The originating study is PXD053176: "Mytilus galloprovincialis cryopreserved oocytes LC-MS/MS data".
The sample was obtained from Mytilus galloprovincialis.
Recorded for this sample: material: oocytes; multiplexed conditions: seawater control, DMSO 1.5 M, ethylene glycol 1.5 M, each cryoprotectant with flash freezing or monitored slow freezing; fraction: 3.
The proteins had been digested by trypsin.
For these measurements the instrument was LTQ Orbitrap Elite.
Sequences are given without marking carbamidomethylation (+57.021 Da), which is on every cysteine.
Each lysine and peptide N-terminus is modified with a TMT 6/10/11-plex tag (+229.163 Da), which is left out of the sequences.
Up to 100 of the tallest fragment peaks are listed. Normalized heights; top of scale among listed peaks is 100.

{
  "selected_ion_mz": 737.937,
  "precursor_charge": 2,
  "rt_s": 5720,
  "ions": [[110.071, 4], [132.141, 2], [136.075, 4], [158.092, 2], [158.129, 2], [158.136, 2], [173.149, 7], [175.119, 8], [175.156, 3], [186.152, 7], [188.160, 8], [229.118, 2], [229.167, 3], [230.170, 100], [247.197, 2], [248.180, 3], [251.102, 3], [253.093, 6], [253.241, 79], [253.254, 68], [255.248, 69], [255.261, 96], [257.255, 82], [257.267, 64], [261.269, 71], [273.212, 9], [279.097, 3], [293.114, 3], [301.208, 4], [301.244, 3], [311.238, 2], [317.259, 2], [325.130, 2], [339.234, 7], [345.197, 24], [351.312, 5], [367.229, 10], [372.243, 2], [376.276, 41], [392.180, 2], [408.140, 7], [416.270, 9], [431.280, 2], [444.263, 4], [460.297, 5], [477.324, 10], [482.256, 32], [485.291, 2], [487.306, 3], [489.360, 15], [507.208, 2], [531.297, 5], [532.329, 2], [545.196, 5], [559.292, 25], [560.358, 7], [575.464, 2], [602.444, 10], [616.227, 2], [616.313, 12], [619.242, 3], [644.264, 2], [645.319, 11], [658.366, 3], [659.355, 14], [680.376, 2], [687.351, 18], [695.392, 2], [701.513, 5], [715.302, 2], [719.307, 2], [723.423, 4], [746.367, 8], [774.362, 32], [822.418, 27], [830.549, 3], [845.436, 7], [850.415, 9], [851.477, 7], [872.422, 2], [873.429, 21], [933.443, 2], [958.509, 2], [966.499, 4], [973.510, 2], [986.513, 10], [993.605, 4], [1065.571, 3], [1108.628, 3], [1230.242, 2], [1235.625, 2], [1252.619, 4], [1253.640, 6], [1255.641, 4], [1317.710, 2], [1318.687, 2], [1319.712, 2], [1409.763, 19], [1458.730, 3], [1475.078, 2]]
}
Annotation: imm. H at 110.07, imm. Y at 136.08, intact tag at 230.17, a1 at 339.23, b1 at 367.23, y1 at 376.28, b2 at 482.26, y2 at 489.36, y3 at 602.44, b3 at 645.32, y4 at 701.51, a4 at 746.37, b4 at 774.36, y5 at 830.55, a5 at 845.44, b5 at 873.43, b6 at 986.51
Sequence: HDYEVIIK
Confidence in the match: almost certain
Theoretical neutral mass: 1473.8597 Da
Cleavages seen: 7 of 7
From protein: Filamin (MGAL_10B000650, A0A8B6DL76)